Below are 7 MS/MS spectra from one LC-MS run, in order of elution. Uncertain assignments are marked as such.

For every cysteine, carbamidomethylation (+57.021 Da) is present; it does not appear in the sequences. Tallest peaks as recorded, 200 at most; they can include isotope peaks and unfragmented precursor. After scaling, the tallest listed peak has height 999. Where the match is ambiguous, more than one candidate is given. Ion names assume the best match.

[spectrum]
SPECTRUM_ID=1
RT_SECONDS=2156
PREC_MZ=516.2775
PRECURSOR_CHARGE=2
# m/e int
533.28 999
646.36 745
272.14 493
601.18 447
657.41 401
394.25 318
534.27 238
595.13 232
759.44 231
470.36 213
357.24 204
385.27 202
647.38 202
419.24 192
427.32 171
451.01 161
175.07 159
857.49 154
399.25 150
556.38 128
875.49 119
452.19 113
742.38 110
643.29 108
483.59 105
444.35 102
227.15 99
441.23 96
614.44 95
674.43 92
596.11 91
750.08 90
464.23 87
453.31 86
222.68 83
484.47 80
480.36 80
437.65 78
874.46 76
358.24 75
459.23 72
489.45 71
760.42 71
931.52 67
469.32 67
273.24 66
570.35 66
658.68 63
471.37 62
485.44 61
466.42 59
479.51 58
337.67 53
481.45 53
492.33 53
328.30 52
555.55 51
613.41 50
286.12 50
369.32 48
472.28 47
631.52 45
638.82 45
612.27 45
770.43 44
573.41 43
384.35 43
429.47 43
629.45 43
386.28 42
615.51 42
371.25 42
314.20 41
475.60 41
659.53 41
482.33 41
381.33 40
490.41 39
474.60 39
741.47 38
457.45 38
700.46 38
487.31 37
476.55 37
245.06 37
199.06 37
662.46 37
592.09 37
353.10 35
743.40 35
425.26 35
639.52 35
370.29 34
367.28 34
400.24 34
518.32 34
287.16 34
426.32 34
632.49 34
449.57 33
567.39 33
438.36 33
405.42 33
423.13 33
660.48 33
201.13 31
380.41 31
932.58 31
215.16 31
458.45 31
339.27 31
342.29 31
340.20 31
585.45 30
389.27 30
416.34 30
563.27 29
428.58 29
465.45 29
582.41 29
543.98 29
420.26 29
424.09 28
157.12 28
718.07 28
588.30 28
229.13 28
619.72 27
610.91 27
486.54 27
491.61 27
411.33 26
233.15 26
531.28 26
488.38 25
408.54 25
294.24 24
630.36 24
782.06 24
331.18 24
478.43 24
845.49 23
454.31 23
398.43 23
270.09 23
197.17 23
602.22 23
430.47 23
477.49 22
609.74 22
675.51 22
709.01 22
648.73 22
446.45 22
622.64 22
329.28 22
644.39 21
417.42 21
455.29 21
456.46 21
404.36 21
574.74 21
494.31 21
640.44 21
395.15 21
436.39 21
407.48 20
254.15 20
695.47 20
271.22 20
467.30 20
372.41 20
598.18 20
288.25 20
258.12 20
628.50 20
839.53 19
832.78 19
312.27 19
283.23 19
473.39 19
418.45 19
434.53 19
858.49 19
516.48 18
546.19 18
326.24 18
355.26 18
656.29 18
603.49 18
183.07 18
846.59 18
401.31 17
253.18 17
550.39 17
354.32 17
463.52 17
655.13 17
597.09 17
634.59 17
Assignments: {"533.28": "b6", "646.36": "b7", "272.14": "y2", "657.41": "y6", "534.27": "b6 13C", "357.24": "b4-H2O", "647.38": "b7 13C", "175.07": "y1", "857.49": "b9", "742.38": "b8-H2O", "570.35": "y5", "845.49": "y8", "858.49": "b9 13C"}
ID: VSTSSALNPR (85%) / VGDLLNM[+15.9949]PR via the M+1 peak (10%)
More than one sequence is compatible with the scan.
PTMs: none; Calculated mass: 1030.5407 Da; Bond coverage: 7 of 9; Taxon: Rattus norvegicus

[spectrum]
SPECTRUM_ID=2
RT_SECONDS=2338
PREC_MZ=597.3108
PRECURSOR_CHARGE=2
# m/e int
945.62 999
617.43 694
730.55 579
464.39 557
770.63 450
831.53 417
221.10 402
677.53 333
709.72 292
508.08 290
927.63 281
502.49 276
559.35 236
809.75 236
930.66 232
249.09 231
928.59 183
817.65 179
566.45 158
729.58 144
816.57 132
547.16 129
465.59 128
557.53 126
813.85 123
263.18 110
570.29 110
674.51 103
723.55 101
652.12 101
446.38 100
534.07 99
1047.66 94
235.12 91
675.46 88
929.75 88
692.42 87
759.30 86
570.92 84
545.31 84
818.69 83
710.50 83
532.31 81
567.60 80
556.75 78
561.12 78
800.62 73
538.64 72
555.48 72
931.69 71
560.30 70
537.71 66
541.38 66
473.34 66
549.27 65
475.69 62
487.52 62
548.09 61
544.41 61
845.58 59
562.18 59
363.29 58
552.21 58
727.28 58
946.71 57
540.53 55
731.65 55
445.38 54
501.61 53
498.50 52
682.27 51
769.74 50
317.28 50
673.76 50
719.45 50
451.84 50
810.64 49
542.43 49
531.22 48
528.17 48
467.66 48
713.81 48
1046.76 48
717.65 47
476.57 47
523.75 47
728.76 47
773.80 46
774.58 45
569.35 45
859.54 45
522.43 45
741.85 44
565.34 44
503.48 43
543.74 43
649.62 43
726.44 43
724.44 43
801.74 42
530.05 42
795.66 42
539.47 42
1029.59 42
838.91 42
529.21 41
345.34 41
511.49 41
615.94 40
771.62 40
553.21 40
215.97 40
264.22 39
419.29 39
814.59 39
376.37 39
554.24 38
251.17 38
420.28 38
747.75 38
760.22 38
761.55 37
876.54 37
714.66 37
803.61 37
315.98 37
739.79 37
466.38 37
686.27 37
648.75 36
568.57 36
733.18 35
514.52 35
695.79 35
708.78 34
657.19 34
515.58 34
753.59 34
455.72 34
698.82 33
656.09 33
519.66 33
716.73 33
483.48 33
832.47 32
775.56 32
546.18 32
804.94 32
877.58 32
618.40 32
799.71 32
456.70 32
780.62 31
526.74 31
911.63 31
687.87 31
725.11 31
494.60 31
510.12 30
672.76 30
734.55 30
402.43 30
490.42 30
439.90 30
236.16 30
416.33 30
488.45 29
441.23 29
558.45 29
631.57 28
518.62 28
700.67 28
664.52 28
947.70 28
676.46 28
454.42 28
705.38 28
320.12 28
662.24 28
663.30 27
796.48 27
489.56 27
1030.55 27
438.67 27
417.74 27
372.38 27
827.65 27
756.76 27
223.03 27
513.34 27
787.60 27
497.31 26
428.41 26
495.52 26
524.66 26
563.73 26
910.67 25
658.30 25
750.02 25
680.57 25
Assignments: {"945.62": "y9", "617.43": "y6", "730.55": "y7", "464.39": "b4", "831.53": "y8", "221.10": "a2", "927.63": "y9-H2O", "502.49": "y5", "559.35": "b5-H2O", "249.09": "b2", "547.16": "y10++", "465.59": "b4 13C", "674.51": "b6-H2O", "446.38": "b4-H2O", "1047.66": "b10", "692.42": "b6", "363.29": "b3", "946.71": "y9 13C", "731.65": "y7 13C", "445.38": "y4", "317.28": "y3", "859.54": "b8-H2O", "503.48": "y5 13C", "1029.59": "b10-H2O", "832.47": "y8 13C", "618.40": "y6 13C"}
ID: TFNTLDGQGIK (99%)
PTMs: none; Calculated mass: 1192.6088 Da; Bond coverage: 9 of 10

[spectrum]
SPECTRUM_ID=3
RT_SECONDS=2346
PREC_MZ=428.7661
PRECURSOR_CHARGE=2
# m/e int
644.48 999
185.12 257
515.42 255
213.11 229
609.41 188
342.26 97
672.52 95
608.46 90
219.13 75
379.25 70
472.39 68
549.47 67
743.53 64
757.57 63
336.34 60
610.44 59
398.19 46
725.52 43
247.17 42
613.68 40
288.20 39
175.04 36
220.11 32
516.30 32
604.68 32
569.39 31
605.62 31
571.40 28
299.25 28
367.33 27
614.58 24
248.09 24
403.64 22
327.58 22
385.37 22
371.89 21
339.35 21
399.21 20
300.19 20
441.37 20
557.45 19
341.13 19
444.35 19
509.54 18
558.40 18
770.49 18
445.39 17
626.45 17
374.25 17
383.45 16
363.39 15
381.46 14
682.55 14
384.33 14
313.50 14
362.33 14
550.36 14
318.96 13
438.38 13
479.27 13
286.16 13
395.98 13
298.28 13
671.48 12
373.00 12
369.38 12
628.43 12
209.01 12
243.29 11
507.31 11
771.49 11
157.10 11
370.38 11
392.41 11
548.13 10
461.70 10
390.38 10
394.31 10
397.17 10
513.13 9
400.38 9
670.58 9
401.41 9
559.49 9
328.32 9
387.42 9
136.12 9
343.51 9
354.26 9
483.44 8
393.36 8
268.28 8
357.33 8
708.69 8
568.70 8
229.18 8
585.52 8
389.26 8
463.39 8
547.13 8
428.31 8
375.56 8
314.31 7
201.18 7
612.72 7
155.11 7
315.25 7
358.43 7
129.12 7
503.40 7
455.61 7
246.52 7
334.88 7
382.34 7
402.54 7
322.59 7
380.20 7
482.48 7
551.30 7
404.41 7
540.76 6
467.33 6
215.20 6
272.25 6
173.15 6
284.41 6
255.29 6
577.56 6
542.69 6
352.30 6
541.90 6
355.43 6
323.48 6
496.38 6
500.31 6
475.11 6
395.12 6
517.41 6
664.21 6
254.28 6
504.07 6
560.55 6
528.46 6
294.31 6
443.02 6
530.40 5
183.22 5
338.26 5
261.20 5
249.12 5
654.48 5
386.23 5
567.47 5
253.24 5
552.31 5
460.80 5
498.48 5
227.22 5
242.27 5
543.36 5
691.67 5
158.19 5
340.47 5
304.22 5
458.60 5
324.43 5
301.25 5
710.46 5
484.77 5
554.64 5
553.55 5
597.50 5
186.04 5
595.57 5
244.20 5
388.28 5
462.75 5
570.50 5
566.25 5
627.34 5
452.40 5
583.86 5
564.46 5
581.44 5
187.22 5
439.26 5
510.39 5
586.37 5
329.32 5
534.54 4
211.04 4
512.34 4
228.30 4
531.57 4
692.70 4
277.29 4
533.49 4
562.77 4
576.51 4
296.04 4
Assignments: {"644.48": "y5", "185.12": "a2", "515.42": "y4", "213.11": "b2", "342.26": "b3", "757.57": "y6", "288.20": "y2", "175.04": "y1", "516.30": "y4 13C", "569.39": "b5", "441.37": "b4", "570.50": "b5 13C"}
ID: VLEVQIR (85%) / none of these (15%)
PTMs: none; Calculated mass: 855.5178 Da; Bond coverage: 6 of 6

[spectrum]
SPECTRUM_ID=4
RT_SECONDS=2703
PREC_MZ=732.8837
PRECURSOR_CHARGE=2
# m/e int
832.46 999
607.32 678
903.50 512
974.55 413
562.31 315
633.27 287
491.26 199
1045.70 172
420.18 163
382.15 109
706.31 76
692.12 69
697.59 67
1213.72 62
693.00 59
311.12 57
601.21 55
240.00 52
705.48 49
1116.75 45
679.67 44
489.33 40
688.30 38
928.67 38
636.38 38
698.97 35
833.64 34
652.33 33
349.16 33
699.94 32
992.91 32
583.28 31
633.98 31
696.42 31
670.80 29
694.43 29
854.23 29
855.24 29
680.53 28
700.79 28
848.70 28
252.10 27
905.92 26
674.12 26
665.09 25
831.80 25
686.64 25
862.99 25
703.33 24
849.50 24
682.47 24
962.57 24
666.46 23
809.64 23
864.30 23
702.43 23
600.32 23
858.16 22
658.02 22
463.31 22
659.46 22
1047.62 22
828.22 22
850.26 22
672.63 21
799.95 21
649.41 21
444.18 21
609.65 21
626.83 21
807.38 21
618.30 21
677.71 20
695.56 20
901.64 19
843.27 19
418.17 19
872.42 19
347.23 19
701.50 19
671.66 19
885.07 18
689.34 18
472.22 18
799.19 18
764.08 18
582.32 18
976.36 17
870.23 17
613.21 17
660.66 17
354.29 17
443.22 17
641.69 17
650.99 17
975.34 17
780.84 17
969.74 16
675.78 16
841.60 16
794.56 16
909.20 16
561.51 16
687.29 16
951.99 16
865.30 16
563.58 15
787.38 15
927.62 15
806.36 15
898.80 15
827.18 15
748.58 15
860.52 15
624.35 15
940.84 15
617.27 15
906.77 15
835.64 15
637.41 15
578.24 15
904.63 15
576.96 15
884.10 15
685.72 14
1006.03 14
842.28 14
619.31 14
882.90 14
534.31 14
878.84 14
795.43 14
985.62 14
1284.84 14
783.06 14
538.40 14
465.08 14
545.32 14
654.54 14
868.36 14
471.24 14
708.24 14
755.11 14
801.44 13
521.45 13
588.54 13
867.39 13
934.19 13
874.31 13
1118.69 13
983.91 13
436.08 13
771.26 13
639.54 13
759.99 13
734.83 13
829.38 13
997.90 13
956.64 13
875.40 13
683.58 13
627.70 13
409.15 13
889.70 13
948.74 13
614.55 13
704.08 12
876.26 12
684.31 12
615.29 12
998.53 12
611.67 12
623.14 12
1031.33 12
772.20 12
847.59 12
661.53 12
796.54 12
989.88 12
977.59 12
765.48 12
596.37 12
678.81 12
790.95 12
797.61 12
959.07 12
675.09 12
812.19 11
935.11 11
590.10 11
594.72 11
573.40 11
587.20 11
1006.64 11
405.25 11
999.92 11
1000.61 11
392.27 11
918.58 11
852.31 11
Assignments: none made
ID: unknown

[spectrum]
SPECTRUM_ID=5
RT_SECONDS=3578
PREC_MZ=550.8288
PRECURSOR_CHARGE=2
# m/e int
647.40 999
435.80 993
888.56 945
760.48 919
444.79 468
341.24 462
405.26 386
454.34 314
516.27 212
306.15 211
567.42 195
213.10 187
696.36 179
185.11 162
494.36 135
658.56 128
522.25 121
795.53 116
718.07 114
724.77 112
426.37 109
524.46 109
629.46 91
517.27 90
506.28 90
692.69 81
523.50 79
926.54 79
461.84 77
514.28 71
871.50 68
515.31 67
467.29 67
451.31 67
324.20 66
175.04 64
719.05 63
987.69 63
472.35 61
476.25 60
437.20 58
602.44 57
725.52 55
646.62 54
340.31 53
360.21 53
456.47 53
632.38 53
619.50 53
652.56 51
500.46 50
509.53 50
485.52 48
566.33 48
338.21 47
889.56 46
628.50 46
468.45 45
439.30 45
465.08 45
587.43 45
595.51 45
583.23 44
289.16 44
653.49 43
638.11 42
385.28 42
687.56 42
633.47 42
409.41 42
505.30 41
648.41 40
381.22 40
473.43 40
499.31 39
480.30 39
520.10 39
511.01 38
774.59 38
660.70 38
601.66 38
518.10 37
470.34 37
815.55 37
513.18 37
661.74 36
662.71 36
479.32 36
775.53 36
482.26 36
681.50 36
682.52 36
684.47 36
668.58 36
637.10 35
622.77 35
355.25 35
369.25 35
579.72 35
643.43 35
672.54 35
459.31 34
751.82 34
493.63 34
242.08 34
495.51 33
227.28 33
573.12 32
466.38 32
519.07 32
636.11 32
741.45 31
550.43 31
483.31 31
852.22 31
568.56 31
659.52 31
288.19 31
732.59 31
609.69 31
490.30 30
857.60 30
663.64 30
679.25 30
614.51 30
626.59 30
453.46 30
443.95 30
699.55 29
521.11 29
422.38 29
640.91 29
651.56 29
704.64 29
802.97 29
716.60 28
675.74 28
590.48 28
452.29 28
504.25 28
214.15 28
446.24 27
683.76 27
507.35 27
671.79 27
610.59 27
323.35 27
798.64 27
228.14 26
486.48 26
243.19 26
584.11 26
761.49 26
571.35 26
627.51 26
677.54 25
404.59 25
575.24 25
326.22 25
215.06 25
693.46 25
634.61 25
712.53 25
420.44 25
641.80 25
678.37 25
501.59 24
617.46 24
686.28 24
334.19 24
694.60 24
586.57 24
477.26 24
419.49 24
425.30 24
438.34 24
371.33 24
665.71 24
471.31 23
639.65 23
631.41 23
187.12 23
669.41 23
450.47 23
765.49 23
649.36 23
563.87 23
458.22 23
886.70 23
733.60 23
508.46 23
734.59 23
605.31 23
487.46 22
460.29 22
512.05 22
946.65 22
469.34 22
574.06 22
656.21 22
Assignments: {"647.40": "y5", "435.80": "y7-H2O++", "888.56": "y7", "760.48": "y6", "444.79": "y7++", "341.24": "b3", "454.34": "b4", "516.27": "y4-H2O", "306.15": "y2", "567.42": "b5", "213.10": "b2", "185.11": "a2", "494.36": "y8++", "795.53": "b7", "426.37": "a4", "629.46": "y5-H2O", "926.54": "b8", "889.56": "y7 13C", "648.41": "y5 13C", "568.56": "b5 13C", "761.49": "y6 13C"}
ID: IVQILDIMR (98%)
PTMs: none; Calculated mass: 1099.6424 Da; Bond coverage: 7 of 8

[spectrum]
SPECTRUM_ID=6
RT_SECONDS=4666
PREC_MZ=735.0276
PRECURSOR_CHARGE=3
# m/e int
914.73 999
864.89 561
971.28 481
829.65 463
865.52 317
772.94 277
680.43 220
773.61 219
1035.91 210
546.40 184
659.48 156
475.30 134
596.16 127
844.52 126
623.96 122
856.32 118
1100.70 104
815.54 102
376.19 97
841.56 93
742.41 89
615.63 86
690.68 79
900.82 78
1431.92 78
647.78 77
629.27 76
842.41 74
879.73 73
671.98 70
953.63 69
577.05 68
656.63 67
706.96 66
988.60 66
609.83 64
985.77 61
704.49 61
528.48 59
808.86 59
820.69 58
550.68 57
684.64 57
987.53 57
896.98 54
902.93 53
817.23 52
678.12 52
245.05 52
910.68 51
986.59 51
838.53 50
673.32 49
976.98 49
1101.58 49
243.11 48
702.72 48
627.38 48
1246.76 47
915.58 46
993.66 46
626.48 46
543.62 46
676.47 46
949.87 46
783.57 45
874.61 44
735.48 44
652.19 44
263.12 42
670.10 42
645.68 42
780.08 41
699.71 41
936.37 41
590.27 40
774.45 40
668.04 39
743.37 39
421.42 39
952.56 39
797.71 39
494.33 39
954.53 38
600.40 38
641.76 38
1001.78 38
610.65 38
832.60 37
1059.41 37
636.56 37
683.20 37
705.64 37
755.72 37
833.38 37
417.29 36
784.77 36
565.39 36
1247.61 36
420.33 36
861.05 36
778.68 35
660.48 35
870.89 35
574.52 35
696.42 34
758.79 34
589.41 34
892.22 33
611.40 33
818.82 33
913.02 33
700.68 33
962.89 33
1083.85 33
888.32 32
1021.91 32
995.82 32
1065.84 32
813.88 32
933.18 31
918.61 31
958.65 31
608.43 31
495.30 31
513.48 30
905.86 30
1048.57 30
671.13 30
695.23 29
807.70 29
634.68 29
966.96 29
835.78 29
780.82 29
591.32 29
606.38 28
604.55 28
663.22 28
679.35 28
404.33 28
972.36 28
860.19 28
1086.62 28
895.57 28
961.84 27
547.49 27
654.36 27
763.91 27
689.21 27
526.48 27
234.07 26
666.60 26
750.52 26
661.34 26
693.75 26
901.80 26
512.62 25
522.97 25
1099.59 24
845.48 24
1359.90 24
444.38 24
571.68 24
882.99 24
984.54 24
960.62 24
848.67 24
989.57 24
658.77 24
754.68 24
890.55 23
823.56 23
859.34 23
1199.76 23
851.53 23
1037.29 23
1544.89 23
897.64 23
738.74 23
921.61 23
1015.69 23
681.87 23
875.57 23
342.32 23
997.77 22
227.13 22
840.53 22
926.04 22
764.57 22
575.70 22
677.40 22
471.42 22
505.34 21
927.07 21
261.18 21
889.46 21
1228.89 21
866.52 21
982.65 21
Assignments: none made
ID: unassigned

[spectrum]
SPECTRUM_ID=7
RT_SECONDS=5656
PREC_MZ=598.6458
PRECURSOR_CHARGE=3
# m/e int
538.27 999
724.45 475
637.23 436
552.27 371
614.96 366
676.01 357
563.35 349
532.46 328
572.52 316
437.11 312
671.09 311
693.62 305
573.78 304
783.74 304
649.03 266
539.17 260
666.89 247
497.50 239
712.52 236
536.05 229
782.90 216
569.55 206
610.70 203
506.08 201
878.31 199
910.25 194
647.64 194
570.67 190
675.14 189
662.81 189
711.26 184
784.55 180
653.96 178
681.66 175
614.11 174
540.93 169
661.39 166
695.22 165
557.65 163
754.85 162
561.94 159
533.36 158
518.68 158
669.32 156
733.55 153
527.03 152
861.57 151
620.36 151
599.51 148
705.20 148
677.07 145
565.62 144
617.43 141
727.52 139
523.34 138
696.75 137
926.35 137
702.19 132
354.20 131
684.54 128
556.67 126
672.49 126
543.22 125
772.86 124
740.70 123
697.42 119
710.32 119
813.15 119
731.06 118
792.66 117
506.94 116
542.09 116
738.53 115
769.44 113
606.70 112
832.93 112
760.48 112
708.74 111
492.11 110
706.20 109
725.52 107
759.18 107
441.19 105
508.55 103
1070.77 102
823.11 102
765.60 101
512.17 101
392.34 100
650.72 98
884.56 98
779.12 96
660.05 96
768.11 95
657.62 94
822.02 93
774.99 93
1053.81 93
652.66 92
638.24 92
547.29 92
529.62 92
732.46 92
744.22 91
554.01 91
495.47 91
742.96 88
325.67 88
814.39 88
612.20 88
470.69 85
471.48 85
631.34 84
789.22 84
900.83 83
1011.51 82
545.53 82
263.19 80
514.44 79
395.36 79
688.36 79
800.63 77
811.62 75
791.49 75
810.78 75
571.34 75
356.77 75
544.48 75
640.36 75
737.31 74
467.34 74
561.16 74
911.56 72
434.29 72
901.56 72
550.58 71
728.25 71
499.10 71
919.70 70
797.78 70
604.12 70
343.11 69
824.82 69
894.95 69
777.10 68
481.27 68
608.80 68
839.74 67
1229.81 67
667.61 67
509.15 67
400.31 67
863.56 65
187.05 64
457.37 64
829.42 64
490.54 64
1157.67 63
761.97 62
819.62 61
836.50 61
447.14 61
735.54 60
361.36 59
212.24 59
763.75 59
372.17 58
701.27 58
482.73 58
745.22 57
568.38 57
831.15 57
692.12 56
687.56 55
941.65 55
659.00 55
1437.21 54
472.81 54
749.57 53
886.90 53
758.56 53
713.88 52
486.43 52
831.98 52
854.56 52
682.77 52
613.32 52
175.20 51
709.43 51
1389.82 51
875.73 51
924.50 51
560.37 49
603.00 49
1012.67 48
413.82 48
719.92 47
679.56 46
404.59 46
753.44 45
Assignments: {"538.27": "y4", "724.45": "y6", "637.23": "y5", "437.11": "y3", "783.74": "b7", "539.17": "y4 13C", "712.52": "b6 or y13++", "536.05": "b10++", "784.55": "b7 13C", "725.52": "y6 13C", "392.34": "b7++", "884.56": "b8", "638.24": "y5 13C", "471.48": "b9++", "1011.51": "y9", "467.34": "b4-NH3", "1157.67": "b11", "941.65": "b9", "175.20": "y1", "1012.67": "y9 13C"}
ID: IEKLEVATGESVTFDR (60%) / none of these (40%)

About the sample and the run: Cleaved with trypsin. Fragments were measured at unit resolution, so match them within 0.5 m/z.